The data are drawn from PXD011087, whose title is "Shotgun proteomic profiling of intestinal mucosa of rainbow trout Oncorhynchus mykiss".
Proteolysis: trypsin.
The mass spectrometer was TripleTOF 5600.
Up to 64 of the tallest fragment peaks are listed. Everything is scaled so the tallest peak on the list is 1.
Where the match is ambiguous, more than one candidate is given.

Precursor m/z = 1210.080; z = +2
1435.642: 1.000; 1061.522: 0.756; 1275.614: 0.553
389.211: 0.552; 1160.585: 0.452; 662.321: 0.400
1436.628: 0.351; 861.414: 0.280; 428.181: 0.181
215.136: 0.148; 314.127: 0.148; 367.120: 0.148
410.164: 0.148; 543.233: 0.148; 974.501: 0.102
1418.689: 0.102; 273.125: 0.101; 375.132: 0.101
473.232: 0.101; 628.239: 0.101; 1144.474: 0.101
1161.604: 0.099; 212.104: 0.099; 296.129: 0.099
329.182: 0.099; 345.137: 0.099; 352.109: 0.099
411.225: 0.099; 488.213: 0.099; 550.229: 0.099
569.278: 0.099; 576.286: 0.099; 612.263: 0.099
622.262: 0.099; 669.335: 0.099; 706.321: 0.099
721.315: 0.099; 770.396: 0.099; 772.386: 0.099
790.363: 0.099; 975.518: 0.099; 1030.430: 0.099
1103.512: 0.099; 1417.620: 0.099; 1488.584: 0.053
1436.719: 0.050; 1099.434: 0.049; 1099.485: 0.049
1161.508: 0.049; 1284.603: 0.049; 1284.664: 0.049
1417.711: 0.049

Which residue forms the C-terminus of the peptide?
The residue is arginine (R).

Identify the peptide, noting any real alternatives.
TINPTDGTAIC[Carbamidomethyl]DVSLAQASDVDR
Confidence in the match: firm

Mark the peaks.
389.211 [y3]; 662.321 [y6]; 790.363 [y7]; 861.414 [y8]; 974.501 [y9]; 1061.522 [y10]; 1160.585 [y11]; 1275.614 [y12]; 1435.642 [y13]; 215.136 [b2]; 329.182 [b3]; 1417.620 [y13-H2O]; 212.104 [int. NP]; 345.137 [int. DGTA]; 375.132 [int. C[Carbamidomethyl]DV]; 488.213 [int. IC[Carbamidomethyl]DV]

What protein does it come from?
10-formyltetrahydrofolate dehydrogenase (ALDH1L1, A0A8C7PB07), residues 455 to 477 (other genes whose proteins hold it: 1).

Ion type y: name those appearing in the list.
y3, y6, y7, y8, y9, y10, y11, y12 and y13.

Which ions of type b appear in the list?
b2 and b3.

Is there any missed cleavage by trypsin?
No, none.